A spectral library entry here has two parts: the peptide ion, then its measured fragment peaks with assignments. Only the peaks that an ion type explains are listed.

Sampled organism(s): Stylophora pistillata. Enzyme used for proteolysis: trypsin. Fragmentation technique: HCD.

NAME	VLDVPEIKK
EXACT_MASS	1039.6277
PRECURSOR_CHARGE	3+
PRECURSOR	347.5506
m/z	intensity	Annotation
129.102	100	y1-H2O
130.086	23	y1-NH3
147.113	38	y1
185.165	33	a2
213.160	7	b2
275.208	8	y2
307.697	17	y5^2
340.187	6	int PEI
388.293	8	y3
614.389	47	y5
713.454	7	y6
$$$$
Posterior probability: 0.99

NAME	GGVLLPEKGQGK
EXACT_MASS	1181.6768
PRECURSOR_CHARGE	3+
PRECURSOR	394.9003
m/z	intensity	Annotation
129.102	51	y1-H2O
130.086	7	y1-NH3
147.113	12	y1
157.097	4	int GV
185.165	13	int VL-CO
186.124	4	a3
199.108	4	int PE-CO
199.181	32	int LL-CO
204.134	5	y2
213.159	11	int VL
214.118	12	b3
227.102	5	int PE
227.175	10	int LL
363.202	7	y7-H2O^2
372.206	100	y7^2
389.212	8	y4
428.748	21	y8^2
485.290	10	y9^2
517.309	11	y5
646.353	10	y6
743.404	57	y7
856.483	4	y8
$$$$
Posterior probability: 0.99